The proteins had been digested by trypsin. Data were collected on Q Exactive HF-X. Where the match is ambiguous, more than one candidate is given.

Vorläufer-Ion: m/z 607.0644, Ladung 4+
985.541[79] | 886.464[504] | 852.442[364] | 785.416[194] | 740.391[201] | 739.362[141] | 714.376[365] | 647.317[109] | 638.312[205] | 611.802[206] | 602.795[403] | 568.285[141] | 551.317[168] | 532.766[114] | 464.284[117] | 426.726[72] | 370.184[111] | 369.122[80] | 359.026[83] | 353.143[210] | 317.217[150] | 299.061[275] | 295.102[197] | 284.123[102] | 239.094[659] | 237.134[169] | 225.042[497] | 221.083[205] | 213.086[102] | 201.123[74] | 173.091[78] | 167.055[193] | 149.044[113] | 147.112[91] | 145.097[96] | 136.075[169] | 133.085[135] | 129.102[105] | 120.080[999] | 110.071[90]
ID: VHFFHALPDASAFVTAYSFGIK, tentative, 50% / VHFFHALPDASAFVTAYSFGLK, tentative, 50%
Observed mass: 2424.228 Da
What each peak is (best match): immonium H 110.071, immonium F 120.080, y1-18 129.102, immonium Y 136.075, int TA-28 145.097, y1 147.112, int TA 173.091, int VT 201.123, int PD 213.086, b2 237.134, int PDA 284.123, y3 317.217, b6^2 370.184, b7^2 426.726, y4 464.284, b9^2 532.766, y5 551.317, b10^2 568.285, p-17^4 602.795, b11^2 611.802, b12-18^2 638.312, b12^2 647.317, y6 714.376, b6 739.362, y7 785.416, b7 852.442, y8 886.464, y9 985.541